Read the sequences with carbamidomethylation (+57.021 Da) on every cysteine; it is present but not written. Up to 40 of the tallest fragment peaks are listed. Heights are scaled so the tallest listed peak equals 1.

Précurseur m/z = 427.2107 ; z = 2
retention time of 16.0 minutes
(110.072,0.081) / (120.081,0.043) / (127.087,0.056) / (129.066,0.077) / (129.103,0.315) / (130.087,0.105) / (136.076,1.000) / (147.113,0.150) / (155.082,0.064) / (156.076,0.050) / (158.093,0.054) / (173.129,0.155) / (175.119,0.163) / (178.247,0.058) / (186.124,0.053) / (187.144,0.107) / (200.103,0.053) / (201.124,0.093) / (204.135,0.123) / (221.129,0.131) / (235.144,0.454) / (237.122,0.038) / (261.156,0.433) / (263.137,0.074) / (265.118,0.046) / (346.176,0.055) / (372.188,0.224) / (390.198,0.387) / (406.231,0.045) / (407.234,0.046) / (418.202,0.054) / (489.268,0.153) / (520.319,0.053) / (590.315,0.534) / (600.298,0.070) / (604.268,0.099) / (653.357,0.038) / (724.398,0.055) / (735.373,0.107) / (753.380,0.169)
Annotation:
  261.16 y2
  129.10 y1-H2O
  147.11 y1
  130.09 y1-NH3
  129.07 b2
  418.20 parent-H2O++
  120.08 F immonium
Shortlist:
1. AGDFTTNK | 90%
PTMs: none
Monoisotopic mass: 852.3977 Da
Precursor mass error: +10.7 ppm
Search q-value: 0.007
Neutral mass: 852.407 Da
Order not fixed by the main ion series: A1-G2, D3-T6
Another precursor seems to contribute: VYTVEGGK (2+, m/z 426.73): y2 204.14, b2 263.14, y4 390.20, y5 489.27, y6 590.32, y7 753.38

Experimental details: This sample is of Moorella thermoacetica ATCC 39073 origin. Experimental condition: strain: ATCC 39073. Peptides were produced with trypsin as the protease. MS instrument: Orbitrap Fusion Lumos | fragmentation: HCD.